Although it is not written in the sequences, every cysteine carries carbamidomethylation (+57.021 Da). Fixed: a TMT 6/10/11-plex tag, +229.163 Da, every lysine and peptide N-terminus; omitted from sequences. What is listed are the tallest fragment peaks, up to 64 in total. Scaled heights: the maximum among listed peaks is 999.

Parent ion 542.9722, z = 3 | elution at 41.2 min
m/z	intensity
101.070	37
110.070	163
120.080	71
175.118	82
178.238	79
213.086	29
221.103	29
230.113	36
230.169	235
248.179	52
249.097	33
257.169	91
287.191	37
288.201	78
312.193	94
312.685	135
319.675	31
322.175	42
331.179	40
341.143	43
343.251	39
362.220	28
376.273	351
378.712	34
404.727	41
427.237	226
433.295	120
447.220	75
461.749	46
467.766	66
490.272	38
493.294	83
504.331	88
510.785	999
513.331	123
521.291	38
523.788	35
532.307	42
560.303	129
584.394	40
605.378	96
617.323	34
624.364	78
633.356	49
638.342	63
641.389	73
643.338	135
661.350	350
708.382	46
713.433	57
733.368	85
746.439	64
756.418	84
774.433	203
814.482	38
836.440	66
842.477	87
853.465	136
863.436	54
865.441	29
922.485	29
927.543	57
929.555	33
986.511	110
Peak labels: [(376.273, "y1 +K"), (513.331, "y2 +H"), (257.169, "y2^2+"), (641.389, "y3 +Q"), (756.418, "y4 +D"), (378.712, "y4^2+"), (853.465, "y5 +P"), (427.237, "y5^2+"), (287.191, "b1 +G"), (447.220, "b2 +C"), (560.303, "b3 +L"), (661.350, "b4 +T"), (774.433, "b5 +L"), (986.511, "b7 +PD"), (624.364, "y3-NH3"), (312.685, "y3-NH3^2+"), (836.440, "y5-NH3"), (643.338, "b4-H2O"), (532.307, "a3"), (633.356, "a4"), (746.439, "a5"), (213.086, "internal-PD"), (341.143, "internal-PDQ"), (101.070, "imm(Q)"), (110.070, "imm(H)"), (230.169, "cleaved tag")]
Best match: GCLTLPDQHK (0.99)
Chemical formula: C65[13C]8H121N17[15N]2O20S
Calculated mass: 1625.8965 Da
Precursor mass error: -1.1 ppm
Matched intensity: 51%
Bond coverage: 9 of 9
Protein: Synaptotagmin like 3 (SYTL3, A0ABI7Y951)
Organism: Felis catus
Measured neutral mass: 1625.895 Da
Residues whose order the peaks leave open: none

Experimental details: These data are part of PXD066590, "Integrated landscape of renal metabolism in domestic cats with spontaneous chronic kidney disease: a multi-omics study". Organism of origin: Felis catus. Enzyme used for proteolysis: trypsin. Analysis was carried out on Orbitrap Fusion Lumos.